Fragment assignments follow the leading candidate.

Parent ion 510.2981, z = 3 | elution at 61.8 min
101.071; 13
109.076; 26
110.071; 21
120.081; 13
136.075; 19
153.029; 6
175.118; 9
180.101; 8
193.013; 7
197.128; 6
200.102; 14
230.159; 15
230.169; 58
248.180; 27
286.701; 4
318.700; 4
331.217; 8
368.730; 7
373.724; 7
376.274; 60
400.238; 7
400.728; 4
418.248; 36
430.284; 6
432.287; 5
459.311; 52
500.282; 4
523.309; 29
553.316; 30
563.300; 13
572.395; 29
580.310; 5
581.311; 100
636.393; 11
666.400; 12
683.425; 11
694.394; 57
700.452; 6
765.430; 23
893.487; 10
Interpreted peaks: 376.274 = y1+; 523.309 = y2+; 636.393 = y3+; 318.700 = y3++; 331.217 = b1+; 418.248 = b2+; 581.311 = b3+; 694.394 = b4+; 765.430 = b5+; 893.487 = b6+; 459.311 = y2-CH4SO+; 572.395 = y3-CH4SO+; 286.701 = y3-CH4SO++; 700.452 = y4-CH4SO+; 400.238 = b2-H2O+; 563.300 = b3-H2O+; 553.316 = a3+; 666.400 = a4+; 200.102 = int(AQ); 101.071 = immonium Q; 136.075 = immonium Y; 230.169 = intact tag
Top candidate: (tmt)-TSYIAQLM(ox)K(tmt)
Certainty: high
Mods: a TMT 6/10/11-plex tag on the N-terminus, oxidation on M8 and a TMT 6/10/11-plex tag on K9 | Calculated mass: 1527.8736 Da | Error: -0.8 ppm | Bond coverage: 8 of 8 | Protein match: 28S rRNA (cytosine-C(5))-methyltransferase (Nop2, Q922K7) | Species: Mus musculus | Observed mass: 1527.872 Da | Residues whose order the peaks leave open: none

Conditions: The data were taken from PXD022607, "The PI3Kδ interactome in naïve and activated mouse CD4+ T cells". The material is from Mus musculus. Recorded for this sample: material: CD4+ T cell blasts; extract: streptavidin affinity purification; mixed: p110δ-AviTag vs control pull-down, unstimulated vs TCR-stimulated. enzyme=trypsin. Mass spectrometer: Q Exactive Plus. Fragmentation method: HCD.